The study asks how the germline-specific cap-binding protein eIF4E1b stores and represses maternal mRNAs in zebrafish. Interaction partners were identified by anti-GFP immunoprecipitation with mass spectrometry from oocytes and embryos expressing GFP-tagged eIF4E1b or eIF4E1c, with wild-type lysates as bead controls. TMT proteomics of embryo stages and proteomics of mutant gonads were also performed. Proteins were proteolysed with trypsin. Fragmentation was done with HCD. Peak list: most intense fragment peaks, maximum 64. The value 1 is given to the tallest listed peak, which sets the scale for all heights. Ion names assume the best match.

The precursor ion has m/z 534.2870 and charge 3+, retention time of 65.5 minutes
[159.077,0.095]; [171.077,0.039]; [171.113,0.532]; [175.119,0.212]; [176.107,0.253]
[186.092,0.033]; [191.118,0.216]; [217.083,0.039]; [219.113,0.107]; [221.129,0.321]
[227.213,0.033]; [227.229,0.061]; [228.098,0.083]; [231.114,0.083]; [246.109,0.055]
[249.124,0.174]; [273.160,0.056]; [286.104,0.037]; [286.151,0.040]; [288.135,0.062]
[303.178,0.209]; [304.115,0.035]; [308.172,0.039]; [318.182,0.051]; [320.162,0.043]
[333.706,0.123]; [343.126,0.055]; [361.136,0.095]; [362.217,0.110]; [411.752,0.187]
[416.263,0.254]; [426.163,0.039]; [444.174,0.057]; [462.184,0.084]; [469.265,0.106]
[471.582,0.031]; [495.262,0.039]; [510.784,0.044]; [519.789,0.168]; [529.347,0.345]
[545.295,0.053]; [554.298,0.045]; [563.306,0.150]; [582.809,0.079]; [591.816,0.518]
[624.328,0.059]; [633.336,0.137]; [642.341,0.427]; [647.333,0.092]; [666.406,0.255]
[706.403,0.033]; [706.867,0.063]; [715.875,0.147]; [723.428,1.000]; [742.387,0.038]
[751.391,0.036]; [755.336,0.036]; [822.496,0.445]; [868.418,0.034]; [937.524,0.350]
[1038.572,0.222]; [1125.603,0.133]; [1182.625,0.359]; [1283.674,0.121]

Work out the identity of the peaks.
| m/z | ion |
|---|---|
| 159.077 | TG internal |
| 171.113 | b2+ |
| 175.119 | y1+ |
| 191.118 | AF-CO internal |
| 217.083 | TD internal |
| 219.113 | AF internal |
| 221.129 | FT-CO internal |
| 228.098 | TGS-H2O internal |
| 231.114 | FT-H2O internal |
| 246.109 | TGS internal |
| 249.124 | FT internal |
| 286.104 | STD-H2O internal |
| 286.151 | y2-NH3+ |
| 303.178 | y2+ |
| 304.115 | STD internal |
| 308.172 | GHL internal |
| 318.182 | b3+ |
| 320.162 | AFT internal |
| 333.706 | y5++ |
| 361.136 | GSTD internal |
| 362.217 | y6++ |
| 411.752 | y7++ |
| 416.263 | y3+ |
| 469.265 | y8++ |
| 510.784 | y9-H2O++ |
| 519.789 | y9++ |
| 529.347 | y4+ |
| 554.298 | y10-H2O++ |
| 563.306 | y10++ |
| 582.809 | y11-H2O++ |
| 591.816 | y11++ |
| 633.336 | y12-H2O++ |
| 642.341 | y12++ |
| 666.406 | y5+ |
| 706.403 | y6-NH3+ |
| 706.867 | y13-H2O++ |
| 715.875 | y13++ |
| 723.428 | y6+ |
| 742.387 | y14-H2O++ |
| 751.391 | y14++ |
| 822.496 | y7+ |
| 937.524 | y8+ |
| 1038.572 | y9+ |
| 1125.603 | y10+ |
| 1182.625 | y11+ |
| 1283.674 | y12+ |

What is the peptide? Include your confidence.
VAFTGSTDVGHLIQR
Posterior probability: 99%
Other possibilities: none in contention

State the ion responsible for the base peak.
m/z 723.428 is labelled y6+, which refers to the last 6 residues (GHLIQR), charge 1+.

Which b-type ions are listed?
b2 and b3.